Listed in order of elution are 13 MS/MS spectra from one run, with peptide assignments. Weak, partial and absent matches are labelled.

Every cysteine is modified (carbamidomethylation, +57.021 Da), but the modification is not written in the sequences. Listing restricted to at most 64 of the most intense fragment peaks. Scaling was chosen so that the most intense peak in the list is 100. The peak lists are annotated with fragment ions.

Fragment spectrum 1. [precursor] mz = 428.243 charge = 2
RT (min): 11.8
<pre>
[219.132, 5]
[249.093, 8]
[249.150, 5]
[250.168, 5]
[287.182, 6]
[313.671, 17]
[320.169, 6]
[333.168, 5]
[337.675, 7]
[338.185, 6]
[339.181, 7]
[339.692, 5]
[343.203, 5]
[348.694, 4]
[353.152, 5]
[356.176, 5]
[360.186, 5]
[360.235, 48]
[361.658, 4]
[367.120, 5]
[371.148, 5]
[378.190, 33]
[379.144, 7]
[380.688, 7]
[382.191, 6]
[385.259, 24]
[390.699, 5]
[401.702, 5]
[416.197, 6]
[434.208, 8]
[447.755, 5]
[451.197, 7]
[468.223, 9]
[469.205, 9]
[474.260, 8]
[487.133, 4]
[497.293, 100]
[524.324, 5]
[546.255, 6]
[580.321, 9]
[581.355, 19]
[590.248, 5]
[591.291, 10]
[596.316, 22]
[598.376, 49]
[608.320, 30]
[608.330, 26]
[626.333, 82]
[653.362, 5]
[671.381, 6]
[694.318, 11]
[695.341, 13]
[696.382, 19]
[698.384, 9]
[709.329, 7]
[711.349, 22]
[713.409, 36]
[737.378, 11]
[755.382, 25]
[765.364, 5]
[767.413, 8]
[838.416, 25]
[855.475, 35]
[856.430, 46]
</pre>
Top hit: none found

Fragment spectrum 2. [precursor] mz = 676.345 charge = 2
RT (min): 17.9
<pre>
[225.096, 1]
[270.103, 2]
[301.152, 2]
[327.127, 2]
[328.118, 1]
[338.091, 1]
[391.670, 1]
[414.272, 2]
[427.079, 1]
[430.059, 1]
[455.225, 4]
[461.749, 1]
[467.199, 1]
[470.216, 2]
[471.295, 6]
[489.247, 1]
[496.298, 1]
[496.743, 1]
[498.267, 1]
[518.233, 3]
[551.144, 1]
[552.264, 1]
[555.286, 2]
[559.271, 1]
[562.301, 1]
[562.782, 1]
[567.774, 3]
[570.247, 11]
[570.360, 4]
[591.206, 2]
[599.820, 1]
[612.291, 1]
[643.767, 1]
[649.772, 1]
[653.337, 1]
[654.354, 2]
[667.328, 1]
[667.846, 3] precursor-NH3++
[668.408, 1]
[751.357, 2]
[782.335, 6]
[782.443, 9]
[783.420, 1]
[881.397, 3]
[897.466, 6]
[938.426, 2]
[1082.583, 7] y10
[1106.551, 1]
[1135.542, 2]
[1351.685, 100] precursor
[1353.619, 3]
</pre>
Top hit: PGDDEVIATAHVK (confidence 0.60); or another sequence or form (confidence 0.40)

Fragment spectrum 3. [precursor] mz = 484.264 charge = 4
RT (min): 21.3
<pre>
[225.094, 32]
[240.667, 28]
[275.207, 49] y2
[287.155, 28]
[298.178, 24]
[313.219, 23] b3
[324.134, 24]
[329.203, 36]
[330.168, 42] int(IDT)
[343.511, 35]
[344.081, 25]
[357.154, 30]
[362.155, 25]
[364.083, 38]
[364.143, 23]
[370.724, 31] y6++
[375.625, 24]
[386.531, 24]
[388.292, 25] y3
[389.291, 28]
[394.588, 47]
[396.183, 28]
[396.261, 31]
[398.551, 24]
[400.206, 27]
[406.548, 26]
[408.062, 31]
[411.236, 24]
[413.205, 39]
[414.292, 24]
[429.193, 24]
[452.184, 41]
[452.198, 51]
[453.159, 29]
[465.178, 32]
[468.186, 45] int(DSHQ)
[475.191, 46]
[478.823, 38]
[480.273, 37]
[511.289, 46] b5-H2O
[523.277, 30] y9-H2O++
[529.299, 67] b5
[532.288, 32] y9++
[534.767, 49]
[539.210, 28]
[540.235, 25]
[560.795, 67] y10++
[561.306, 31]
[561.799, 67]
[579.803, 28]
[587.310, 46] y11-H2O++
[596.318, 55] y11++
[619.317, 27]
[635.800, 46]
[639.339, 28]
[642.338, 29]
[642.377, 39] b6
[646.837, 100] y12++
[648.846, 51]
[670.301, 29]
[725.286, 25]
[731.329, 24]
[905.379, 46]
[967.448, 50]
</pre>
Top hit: KAIDTITAGHADSHQLKK (confidence 0.99)

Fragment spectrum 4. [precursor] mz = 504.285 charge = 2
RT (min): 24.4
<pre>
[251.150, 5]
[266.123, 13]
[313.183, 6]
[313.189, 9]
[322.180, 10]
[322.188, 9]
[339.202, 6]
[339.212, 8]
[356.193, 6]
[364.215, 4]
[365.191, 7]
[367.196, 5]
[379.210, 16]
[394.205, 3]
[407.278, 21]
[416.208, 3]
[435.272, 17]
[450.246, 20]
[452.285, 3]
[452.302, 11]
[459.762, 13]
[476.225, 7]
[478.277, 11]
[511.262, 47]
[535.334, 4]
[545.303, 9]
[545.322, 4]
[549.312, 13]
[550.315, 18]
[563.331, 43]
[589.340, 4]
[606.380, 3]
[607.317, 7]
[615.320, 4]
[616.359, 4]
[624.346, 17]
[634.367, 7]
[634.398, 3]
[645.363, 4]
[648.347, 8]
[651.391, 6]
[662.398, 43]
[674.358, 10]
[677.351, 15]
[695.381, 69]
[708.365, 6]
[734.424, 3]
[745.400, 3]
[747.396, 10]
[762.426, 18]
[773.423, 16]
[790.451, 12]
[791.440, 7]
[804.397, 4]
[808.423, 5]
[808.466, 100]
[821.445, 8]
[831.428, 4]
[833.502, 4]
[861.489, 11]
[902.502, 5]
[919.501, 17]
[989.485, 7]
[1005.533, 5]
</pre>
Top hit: no peptide assigned

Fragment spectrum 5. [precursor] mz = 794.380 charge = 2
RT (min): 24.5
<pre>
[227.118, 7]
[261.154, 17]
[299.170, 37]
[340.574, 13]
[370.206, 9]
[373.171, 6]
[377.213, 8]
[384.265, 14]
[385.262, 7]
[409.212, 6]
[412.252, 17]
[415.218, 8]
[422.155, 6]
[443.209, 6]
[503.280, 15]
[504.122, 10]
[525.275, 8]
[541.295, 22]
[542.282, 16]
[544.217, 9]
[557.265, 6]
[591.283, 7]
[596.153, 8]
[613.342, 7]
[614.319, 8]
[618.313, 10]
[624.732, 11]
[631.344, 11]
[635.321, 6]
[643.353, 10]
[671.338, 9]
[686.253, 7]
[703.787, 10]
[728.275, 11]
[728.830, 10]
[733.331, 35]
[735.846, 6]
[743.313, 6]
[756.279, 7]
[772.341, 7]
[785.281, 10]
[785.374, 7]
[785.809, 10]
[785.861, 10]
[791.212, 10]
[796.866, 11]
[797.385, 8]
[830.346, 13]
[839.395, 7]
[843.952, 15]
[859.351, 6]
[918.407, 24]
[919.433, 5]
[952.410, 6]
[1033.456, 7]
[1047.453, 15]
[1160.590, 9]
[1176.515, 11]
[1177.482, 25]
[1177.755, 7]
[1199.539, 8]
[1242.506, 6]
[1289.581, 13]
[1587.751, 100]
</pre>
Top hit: unassigned

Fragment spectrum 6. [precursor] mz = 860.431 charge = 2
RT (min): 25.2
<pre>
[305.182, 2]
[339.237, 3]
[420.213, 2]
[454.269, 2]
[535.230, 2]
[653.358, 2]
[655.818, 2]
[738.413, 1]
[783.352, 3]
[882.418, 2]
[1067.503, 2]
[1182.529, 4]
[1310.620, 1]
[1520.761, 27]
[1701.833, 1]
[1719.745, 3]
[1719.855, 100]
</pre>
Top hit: unassigned

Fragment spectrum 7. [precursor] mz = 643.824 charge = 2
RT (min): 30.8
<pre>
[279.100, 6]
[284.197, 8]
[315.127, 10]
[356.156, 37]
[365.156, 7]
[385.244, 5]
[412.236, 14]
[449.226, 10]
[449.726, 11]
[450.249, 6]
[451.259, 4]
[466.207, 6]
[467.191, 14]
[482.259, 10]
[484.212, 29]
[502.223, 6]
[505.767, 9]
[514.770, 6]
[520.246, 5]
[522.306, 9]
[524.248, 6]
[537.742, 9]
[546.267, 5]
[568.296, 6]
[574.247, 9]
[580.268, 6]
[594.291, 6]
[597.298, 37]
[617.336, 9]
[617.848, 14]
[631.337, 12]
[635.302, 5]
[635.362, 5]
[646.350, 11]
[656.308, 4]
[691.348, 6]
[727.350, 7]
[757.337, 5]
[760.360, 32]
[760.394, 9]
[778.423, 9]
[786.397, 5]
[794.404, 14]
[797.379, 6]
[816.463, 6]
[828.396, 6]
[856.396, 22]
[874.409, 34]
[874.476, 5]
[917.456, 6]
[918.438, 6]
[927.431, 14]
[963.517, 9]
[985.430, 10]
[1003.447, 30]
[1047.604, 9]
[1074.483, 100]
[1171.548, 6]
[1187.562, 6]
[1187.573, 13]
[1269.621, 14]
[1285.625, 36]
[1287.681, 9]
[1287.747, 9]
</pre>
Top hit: no peptide assigned

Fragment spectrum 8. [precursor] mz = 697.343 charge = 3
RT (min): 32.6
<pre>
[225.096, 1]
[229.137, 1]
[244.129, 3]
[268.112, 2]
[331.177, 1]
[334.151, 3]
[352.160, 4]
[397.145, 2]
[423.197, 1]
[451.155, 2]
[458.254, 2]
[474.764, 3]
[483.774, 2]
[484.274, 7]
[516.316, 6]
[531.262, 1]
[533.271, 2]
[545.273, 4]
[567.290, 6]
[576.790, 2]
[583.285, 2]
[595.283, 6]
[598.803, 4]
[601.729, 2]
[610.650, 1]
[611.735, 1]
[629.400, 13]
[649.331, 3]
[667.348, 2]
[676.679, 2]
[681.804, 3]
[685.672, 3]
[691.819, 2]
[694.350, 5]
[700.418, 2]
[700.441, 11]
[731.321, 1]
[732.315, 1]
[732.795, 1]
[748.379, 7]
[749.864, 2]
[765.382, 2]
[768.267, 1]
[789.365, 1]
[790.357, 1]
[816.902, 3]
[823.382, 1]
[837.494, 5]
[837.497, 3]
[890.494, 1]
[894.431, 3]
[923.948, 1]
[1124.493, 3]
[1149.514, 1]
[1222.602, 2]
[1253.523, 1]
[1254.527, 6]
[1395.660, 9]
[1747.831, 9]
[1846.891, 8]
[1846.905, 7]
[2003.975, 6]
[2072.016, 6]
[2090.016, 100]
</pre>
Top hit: not identified
Seems to contain ions of: SGVVDHVAENDEHALEIVR, charge 3, m/z 697.01; its peaks: b3 244.129, y4 516.316, b6 595.283, y5 629.400, b7 694.350, y7 837.494, b9 894.431

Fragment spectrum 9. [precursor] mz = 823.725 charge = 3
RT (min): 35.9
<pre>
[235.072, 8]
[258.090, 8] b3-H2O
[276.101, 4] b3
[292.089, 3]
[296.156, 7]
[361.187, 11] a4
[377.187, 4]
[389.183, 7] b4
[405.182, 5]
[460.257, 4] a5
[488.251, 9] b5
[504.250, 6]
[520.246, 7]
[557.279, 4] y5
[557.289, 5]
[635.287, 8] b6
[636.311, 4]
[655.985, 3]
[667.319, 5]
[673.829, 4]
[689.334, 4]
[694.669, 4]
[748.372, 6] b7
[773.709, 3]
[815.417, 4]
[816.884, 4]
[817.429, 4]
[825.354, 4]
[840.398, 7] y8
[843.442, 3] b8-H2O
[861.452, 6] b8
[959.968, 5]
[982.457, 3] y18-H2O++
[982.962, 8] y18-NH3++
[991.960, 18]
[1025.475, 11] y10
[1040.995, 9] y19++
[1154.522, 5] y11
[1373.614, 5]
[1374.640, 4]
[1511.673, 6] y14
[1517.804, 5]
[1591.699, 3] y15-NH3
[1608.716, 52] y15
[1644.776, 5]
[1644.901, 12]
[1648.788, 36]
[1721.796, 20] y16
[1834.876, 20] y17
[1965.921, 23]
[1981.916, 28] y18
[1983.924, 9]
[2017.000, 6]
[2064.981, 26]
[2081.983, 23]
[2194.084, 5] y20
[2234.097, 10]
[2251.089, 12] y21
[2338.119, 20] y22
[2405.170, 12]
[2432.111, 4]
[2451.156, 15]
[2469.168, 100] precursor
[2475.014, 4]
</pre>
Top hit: MSGLVM[+15.9949]LLPHGYEGQGPEHSSAR (confidence 0.98)

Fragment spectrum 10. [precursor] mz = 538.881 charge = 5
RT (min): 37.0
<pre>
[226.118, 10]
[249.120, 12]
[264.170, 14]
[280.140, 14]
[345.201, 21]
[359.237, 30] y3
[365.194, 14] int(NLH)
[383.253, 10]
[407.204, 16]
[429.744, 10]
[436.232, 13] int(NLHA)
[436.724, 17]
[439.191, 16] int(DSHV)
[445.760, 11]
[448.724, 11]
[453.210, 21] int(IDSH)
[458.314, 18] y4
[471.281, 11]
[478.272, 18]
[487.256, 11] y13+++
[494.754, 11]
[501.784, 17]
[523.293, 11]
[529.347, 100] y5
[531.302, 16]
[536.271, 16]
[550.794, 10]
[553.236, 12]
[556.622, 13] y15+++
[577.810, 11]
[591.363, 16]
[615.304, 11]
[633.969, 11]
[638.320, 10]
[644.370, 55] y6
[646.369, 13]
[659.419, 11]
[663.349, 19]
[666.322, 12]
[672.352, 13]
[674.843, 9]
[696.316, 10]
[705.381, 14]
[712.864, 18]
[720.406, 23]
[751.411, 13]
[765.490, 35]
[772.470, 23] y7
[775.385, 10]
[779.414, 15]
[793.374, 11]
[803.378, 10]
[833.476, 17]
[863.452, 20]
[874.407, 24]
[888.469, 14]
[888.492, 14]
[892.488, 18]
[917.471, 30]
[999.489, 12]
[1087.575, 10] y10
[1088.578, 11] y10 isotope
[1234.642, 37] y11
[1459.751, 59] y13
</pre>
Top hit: MLIDSHVNLHAPQFAEDKDAVIAR (confidence 0.90)

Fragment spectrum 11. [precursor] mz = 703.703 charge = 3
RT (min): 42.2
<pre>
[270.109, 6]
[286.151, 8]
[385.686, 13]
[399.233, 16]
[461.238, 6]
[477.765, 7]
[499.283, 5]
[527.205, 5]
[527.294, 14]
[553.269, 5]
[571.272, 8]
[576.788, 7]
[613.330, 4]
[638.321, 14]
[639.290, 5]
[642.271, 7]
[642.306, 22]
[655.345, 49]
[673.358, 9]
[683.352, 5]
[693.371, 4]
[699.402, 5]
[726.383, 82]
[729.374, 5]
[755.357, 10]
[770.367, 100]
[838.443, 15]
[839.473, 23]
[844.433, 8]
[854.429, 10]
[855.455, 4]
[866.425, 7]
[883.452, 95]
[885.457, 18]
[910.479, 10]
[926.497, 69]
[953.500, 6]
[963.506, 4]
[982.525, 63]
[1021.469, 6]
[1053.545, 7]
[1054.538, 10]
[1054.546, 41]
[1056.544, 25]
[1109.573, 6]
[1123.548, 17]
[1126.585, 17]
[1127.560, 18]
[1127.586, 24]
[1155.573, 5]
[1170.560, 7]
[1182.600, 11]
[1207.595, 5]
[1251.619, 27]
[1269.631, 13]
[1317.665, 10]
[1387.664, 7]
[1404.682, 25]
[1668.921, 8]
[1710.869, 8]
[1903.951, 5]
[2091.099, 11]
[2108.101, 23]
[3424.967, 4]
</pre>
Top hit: unknown

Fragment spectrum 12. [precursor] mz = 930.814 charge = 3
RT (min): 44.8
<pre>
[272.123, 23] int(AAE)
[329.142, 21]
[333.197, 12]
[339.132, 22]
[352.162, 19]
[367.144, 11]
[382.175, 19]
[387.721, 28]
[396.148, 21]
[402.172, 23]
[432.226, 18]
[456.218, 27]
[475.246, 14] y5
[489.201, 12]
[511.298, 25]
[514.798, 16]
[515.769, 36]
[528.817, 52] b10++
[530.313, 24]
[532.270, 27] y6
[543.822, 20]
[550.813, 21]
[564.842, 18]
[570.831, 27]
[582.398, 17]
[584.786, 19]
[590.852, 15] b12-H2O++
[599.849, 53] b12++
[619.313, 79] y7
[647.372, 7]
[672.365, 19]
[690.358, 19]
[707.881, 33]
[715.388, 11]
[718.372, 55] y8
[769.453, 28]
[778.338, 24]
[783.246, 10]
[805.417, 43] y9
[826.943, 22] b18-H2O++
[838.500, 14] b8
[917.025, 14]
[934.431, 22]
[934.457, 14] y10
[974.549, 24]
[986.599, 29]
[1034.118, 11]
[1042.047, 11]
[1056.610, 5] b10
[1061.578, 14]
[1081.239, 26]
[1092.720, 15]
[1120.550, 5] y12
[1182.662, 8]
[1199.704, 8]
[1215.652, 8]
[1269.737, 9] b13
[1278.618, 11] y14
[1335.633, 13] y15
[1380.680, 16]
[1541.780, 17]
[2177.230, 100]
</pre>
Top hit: VITVRPTAFAAAAEGGSASVESVSGADAAK (confidence 0.90)

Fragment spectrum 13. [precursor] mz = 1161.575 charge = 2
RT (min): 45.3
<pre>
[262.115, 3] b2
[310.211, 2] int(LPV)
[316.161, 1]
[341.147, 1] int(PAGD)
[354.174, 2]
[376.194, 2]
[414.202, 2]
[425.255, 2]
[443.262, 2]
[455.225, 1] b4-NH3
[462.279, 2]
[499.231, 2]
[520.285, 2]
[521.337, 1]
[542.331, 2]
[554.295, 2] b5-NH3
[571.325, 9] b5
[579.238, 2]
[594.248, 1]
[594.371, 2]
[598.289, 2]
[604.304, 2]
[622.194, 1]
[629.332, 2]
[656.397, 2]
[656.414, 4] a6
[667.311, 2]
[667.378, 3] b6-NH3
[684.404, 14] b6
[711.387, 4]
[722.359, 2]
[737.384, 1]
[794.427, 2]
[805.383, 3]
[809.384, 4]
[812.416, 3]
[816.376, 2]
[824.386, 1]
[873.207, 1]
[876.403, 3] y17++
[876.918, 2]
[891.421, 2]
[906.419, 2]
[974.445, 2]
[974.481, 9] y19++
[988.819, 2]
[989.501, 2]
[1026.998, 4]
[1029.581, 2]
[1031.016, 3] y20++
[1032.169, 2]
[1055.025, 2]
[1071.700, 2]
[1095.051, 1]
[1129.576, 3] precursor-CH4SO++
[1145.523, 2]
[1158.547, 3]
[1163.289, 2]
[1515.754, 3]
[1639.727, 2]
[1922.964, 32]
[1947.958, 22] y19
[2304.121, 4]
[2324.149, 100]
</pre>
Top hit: FNLPVLPAGDFPVM[+15.9949]SSDGLSSR (confidence 0.60); or another sequence or form (confidence 0.40)

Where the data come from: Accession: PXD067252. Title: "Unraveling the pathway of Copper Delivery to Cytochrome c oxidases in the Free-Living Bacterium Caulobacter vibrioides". The biological source of the sample is Caulobacter vibrioides NA1000. Conditions of this sample: strain: NA1000; material: whole cells. Proteins were digested with trypsin. Instrument of acquisition: timsTOF Pro.